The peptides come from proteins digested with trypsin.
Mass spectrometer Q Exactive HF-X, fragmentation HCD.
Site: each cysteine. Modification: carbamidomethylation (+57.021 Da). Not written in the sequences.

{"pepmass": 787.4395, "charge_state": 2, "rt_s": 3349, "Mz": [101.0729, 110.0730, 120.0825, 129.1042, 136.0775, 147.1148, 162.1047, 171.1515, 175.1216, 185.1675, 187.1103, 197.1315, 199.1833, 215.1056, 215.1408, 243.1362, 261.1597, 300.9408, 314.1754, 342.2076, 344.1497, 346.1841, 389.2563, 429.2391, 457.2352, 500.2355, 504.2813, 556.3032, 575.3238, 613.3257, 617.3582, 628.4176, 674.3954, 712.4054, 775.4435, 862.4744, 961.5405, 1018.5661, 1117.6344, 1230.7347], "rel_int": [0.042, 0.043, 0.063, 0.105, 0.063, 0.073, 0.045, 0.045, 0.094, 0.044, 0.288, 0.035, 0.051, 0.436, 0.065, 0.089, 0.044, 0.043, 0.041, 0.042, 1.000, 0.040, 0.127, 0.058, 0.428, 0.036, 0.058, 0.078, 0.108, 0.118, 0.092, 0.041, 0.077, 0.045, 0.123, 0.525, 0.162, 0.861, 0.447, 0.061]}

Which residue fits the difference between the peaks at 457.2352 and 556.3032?
The peaks are 99.0680 apart, matching valine (V) with residue mass 99.0684.

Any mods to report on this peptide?
Nope.

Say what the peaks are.
175.1216 -> y1+ +R | 389.2563 -> y3+ +TI | 504.2813 -> y4+ +D | 575.3238 -> y5+ +A | 674.3954 -> y6+ +V | 775.4435 -> y7+ +T | 862.4744 -> y8+ +S | 961.5405 -> y9+ +V | 1018.5661 -> y10+ +G | 1117.6344 -> y11+ +V | 1230.7347 -> y12+ +I | 215.1056 -> b2+ +DV | 344.1497 -> b3+ +E | 457.2352 -> b4+ +I | 556.3032 -> b5+ +V | 613.3257 -> b6+ +G | 712.4054 -> b7+ +V | 187.1103 -> a2+ | 429.2391 -> a4+ | 197.1315 -> TI-H2O internal | 215.1408 -> TI internal | 243.1362 -> EI internal | 342.2076 -> VEI internal

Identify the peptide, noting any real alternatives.
* DVEIVGVSTVADTIR (0.99)

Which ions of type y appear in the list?
y1, y3, y4, y5, y6, y7, y8, y9, y10, y11 and y12.

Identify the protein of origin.
DNA repair protein RadA (radA, A0AAW9K5P1, Carnobacterium maltaromaticum), residues 438 to 452.

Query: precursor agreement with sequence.
Against the calculated m/z of 787.4252, the error is +18.1 ppm.